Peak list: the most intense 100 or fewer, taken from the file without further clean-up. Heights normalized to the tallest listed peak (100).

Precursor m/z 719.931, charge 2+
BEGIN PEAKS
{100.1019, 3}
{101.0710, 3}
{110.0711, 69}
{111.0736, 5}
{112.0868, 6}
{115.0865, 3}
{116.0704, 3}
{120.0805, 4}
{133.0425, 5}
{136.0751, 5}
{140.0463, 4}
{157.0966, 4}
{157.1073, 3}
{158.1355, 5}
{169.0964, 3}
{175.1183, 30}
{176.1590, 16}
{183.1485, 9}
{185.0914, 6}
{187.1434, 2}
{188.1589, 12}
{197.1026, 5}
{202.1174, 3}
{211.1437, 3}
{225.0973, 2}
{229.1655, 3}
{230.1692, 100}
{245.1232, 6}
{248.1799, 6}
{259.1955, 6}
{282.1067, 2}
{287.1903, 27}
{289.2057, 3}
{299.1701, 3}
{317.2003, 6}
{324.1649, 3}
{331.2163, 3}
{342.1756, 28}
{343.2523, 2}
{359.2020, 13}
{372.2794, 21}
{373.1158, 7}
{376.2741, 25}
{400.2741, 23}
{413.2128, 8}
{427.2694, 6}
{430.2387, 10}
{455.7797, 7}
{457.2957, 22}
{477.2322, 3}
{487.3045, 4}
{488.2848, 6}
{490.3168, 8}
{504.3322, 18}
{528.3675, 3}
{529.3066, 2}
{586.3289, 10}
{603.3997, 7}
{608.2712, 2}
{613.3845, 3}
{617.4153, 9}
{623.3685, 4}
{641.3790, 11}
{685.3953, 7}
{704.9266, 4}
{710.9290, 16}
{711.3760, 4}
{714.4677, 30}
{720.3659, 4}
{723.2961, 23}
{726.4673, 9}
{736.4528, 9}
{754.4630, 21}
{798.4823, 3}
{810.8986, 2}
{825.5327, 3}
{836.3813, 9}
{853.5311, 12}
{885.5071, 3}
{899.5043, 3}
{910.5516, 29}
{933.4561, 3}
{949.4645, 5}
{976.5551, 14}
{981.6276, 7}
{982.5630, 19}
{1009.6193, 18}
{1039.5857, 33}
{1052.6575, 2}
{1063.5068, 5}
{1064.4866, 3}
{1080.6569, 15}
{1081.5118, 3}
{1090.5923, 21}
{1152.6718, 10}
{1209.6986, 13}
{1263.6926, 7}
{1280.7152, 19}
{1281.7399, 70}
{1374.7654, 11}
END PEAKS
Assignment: (tmt)-GLGPSLVGVAPSR
Confidence in the match: 0.99
PTMs: a TMT 6/10/11-plex tag on the N-terminus
Formula: C61[13C]4H112N17[15N]O18
Theoretical neutral mass: 1437.8507 Da
Bond coverage: 11 of 12
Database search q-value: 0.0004
From protein: Solute carrier family 25 member 36-A (NEMVEDRAFT_v1g196580, A7RFV8)
Neutral mass: 1437.847 Da
Fragment ions: 230.1692 (intact tag), 1039.5857 (y11), 175.1183 (y1), 910.5516 (b8), 342.1756 (y3-NH3), 287.1903 (b1), 400.2741 (b2), 457.2957 (b3), 372.2794 (a2), 754.4630 (b6), 982.5630 (y10), 1009.6193 (b9), 710.9290 (parent-H2O(2+)), 1080.6569 (b10), 359.2020 (y3), 853.5311 (b7), 641.3790 (b5), 586.3289 (y6), 430.2387 (y4), 1152.6718 (y12), 736.4528 (b6-H2O), 726.4673 (a6), 413.2128 (y4-NH3), 685.3953 (y7), 981.6276 (a9), 259.1955 (a1), 112.0868 (imm R-NH3), 245.1232 (y2-NH3), 623.3685 (b5-H2O), 798.4823 (y8), 157.1073 (y1-H2O), 885.5071 (y9), 613.3845 (a5), 825.5327 (a7), 1052.6575 (a10), 529.3066 (y5)

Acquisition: Organism: Nematostella vectensis. The sample: material: decellularized mesoglea (extracellular matrix). Protein cleavage by trypsin. MS instrument: Q Exactive.